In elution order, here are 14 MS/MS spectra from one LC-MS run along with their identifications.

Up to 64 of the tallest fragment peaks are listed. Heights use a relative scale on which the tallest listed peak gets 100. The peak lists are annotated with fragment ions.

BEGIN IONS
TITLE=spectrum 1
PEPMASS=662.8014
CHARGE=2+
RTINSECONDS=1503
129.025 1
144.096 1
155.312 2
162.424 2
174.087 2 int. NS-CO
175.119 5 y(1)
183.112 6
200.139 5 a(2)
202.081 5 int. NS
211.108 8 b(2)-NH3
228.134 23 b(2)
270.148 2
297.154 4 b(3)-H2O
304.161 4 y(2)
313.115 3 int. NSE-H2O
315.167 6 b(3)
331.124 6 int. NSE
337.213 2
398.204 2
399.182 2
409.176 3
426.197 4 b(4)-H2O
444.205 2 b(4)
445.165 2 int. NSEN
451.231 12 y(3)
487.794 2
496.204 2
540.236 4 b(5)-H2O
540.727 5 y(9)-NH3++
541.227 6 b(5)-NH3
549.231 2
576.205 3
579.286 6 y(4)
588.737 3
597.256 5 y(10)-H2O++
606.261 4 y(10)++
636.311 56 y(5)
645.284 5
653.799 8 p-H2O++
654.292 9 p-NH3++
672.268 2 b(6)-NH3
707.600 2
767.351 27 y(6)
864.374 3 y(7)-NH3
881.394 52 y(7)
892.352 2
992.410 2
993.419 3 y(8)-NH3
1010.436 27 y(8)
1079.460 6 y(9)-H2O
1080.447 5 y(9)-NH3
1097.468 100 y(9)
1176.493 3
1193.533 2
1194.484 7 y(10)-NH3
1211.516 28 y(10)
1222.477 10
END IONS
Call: INSENMGQFER [99%]
Calculated monoisotopic mass: 1323.5877 Da
Bonds covered: 10 of 10
Protein's organism: Ferrimicrobium acidiphilum

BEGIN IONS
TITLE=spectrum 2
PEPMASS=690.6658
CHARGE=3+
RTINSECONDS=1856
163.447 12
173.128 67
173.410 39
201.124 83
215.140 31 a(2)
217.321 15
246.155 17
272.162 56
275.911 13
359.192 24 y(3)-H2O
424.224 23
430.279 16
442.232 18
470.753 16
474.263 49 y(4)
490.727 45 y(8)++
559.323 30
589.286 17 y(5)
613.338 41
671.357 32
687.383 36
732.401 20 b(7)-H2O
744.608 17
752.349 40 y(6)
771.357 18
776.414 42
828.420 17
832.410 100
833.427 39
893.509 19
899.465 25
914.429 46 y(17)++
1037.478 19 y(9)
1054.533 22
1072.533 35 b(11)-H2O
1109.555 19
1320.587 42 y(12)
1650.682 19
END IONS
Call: EILSGHLPEGGPMYDPETK [90%]
Calculated monoisotopic mass: 2068.9776 Da
Bonds covered: 7 of 18
Protein's organism: Ferrimicrobium acidiphilum

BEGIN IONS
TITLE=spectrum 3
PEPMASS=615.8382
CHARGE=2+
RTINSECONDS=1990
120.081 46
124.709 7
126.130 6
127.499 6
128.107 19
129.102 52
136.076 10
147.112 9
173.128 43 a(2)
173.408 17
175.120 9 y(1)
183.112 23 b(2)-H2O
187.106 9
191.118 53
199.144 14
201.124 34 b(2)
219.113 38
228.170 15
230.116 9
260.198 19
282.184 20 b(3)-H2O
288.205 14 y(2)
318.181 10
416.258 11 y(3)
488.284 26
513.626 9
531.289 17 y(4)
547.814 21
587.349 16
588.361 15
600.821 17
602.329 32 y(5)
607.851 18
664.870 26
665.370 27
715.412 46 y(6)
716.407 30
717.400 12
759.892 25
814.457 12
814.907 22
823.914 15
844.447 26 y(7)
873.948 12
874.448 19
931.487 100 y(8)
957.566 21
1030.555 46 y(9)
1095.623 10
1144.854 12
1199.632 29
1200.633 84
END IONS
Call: VTVSELADQLR [99%]
Calculated monoisotopic mass: 1229.6616 Da
Bonds covered: 9 of 10
Protein's organism: Ferrimicrobium acidiphilum

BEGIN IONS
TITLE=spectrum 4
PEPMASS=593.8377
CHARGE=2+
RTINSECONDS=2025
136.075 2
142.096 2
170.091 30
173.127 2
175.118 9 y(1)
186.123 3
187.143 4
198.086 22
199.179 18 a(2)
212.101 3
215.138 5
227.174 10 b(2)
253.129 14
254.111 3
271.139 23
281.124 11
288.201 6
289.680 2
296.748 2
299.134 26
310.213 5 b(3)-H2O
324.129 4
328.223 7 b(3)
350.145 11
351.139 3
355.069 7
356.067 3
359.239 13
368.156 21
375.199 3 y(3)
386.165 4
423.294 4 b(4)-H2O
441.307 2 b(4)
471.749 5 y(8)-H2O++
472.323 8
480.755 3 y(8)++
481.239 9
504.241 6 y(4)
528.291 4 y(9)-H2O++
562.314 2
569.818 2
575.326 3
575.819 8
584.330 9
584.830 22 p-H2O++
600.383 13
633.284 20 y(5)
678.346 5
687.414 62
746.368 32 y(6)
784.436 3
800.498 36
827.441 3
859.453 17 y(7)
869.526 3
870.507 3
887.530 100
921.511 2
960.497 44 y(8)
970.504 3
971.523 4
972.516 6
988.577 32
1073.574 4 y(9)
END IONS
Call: LLTLIEEAER [99%]
Calculated monoisotopic mass: 1185.6605 Da
Bonds covered: 8 of 9
Protein's organism: Ferrimicrobium acidiphilum

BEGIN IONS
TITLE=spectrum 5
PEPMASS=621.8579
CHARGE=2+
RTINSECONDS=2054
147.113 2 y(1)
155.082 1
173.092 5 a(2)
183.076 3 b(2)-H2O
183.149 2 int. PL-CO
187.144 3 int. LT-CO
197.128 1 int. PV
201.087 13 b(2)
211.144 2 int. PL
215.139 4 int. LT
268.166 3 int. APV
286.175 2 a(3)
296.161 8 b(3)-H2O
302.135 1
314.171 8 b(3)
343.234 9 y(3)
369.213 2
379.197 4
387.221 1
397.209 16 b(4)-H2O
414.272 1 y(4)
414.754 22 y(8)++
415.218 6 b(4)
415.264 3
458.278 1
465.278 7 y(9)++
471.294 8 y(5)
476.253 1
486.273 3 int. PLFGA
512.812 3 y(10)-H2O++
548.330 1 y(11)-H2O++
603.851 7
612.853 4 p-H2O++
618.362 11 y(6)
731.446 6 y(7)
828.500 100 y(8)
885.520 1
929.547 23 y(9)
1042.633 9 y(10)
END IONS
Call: EALTPLFGAPVK [99%]
Calculated monoisotopic mass: 1241.7020 Da
Bonds covered: 9 of 11
Protein's organism: Ferrimicrobium acidiphilum

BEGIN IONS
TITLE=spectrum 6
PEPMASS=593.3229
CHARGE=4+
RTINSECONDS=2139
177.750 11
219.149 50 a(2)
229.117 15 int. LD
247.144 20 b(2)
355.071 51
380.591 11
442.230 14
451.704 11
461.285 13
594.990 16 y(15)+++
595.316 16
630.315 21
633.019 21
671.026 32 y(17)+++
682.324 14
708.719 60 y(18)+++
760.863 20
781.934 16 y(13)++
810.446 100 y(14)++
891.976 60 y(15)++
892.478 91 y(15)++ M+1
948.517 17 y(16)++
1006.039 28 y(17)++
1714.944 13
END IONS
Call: FVLDLYGYTERPVHLVGHVR [90%]
Calculated monoisotopic mass: 2369.2644 Da
Bonds covered: 6 of 19
Protein's organism: Ferrimicrobium acidiphilum

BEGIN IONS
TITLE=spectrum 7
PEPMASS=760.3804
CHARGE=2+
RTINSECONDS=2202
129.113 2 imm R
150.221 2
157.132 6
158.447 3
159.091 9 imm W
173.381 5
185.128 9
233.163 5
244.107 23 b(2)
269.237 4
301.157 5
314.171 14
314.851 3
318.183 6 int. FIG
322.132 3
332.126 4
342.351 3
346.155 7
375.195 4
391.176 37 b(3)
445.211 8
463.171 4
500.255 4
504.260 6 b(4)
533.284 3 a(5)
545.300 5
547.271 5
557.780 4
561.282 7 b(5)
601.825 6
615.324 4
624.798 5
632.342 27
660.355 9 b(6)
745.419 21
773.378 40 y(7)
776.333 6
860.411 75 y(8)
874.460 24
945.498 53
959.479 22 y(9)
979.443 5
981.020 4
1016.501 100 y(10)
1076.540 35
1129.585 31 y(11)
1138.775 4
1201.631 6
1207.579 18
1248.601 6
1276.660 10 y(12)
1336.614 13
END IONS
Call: GWFIGVSPEGDVTR [90%]
Calculated monoisotopic mass: 1518.7467 Da
Bonds covered: 6 of 13
Protein's organism: Ferrimicrobium acidiphilum

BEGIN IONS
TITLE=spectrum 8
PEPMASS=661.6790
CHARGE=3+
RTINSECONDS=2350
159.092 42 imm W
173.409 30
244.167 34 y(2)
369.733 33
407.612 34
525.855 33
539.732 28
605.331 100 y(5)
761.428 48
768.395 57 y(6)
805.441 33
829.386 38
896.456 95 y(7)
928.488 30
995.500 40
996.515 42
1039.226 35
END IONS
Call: GLTTLSGATWVQYPYTPK [90%]
Calculated monoisotopic mass: 1982.0149 Da
Bonds covered: 4 of 17
Protein's organism: Ferrimicrobium acidiphilum

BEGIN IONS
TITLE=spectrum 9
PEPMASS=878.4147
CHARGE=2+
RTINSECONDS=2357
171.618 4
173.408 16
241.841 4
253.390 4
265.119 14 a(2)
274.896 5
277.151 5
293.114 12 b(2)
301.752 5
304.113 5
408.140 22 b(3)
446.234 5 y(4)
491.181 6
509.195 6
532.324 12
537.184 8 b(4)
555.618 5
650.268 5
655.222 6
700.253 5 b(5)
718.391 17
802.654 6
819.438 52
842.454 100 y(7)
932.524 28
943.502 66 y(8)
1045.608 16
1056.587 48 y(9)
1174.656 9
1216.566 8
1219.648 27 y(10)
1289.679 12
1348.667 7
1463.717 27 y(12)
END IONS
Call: YEDEYLTPWIAAER [99%]
Calculated monoisotopic mass: 1754.8152 Da
Bonds covered: 7 of 13
Protein's organism: Ferrimicrobium acidiphilum

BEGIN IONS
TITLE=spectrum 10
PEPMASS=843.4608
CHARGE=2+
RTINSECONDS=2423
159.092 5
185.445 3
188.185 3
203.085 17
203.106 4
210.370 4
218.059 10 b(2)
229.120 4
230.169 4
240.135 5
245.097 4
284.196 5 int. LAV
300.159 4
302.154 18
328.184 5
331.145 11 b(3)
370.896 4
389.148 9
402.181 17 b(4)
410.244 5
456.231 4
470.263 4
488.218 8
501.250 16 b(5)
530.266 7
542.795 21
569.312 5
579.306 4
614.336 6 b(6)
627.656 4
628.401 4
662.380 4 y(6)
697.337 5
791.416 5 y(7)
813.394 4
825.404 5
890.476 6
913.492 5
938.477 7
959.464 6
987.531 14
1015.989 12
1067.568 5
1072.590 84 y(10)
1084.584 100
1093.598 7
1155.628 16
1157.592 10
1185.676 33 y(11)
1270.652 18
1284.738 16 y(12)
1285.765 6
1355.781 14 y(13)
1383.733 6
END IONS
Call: GC[+57.0215]LAVIPALESVDTLK [90%]
Calculated monoisotopic mass: 1684.9070 Da
Bonds covered: 7 of 15
Protein's organism: Ferrimicrobium acidiphilum
Probable co-eluting peptide: MAVLDAPPGMSVQQIK, 2+, precursor 842.94. Ions: 203.085 [b(2)] | 302.154 [b(3)] | 530.266 [b(5)] | 890.476 [y(8)] | 987.531 [y(9)] | 1084.584 [y(10)] | 1155.628 [y(11)] | 1270.652 [y(12)] | 1383.733 [y(13)]

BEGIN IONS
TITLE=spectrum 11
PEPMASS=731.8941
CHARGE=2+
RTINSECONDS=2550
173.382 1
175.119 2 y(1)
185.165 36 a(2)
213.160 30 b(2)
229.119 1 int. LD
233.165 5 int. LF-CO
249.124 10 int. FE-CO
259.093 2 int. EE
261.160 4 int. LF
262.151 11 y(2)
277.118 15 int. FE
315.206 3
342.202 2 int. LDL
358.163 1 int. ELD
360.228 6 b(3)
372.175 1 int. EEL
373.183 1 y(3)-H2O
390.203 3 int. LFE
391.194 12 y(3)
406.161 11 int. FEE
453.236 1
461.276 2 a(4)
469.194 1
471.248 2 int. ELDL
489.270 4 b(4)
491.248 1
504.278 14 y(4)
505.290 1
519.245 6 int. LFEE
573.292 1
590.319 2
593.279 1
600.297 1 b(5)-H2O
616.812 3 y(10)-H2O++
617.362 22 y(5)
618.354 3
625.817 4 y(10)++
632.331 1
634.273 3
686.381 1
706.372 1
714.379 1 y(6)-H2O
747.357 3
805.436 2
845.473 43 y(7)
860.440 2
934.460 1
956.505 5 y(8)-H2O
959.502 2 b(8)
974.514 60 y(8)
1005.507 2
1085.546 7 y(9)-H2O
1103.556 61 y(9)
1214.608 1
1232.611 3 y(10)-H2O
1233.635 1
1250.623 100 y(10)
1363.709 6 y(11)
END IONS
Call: VLFEELDLLESR [99%]
Calculated monoisotopic mass: 1461.7715 Da
Bonds covered: 10 of 11
Protein's organism: Ferrimicrobium acidiphilum

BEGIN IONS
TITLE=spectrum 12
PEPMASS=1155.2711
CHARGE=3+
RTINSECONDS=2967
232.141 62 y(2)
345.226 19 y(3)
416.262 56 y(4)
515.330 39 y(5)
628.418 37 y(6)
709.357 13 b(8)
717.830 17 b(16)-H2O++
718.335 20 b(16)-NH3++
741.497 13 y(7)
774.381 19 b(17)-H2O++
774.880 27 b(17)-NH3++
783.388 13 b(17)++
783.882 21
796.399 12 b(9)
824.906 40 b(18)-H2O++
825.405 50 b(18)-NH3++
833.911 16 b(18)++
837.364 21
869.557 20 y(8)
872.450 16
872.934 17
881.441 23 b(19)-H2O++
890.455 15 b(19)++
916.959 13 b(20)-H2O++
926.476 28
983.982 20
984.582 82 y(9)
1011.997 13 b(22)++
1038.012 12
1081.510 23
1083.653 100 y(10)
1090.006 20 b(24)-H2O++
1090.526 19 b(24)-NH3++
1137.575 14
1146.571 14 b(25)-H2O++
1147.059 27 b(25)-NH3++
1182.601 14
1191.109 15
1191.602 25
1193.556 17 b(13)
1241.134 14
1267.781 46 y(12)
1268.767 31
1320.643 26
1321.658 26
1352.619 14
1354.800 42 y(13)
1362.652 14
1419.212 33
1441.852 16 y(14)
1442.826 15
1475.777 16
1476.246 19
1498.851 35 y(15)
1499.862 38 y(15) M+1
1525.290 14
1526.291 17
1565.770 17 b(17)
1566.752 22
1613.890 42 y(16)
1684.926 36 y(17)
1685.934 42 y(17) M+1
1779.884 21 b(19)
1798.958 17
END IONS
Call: TGVGVTGHSPNGEGTTLTLADGSSLAVDQIIVAIGR [99%]
Calculated monoisotopic mass: 3462.7954 Da
Bonds covered: 20 of 35
Protein's organism: Ferrimicrobium acidiphilum

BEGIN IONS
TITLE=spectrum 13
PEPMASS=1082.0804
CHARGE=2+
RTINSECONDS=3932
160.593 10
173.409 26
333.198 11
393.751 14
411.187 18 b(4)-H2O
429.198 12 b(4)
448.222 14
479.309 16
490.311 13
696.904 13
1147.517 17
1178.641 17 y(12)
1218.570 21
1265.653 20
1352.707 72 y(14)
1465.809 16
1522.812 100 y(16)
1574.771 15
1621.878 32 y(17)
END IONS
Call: EEGLLVGISSGAATYAALELAK [90%]
Calculated monoisotopic mass: 2162.1471 Da
Bonds covered: 5 of 21
Protein's organism: Ferrimicrobium acidiphilum

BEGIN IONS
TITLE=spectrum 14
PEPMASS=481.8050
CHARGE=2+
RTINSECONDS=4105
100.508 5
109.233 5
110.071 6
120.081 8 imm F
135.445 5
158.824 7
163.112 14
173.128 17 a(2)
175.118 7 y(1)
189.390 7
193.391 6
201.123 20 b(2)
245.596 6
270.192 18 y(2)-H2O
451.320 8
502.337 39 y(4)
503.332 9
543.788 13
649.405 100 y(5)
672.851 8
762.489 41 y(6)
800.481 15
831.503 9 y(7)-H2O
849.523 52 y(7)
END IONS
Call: LSIFTLLR [99%]
Calculated monoisotopic mass: 961.5961 Da
Bonds covered: 5 of 7
Protein's organism: Ferrimicrobium acidiphilum

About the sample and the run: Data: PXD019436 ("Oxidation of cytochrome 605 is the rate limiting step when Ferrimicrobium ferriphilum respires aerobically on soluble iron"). Organism(s): Ferrimicrobium acidiphilum DSM 19497. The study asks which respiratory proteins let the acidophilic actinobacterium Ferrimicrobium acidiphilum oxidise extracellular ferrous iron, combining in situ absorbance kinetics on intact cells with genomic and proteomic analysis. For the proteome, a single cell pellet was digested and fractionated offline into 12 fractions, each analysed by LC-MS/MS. Sample conditions: strain: DSM 19497; material: cells. Cleaved with trypsin. MS/MS on Orbitrap Fusion, fragmentation by HCD.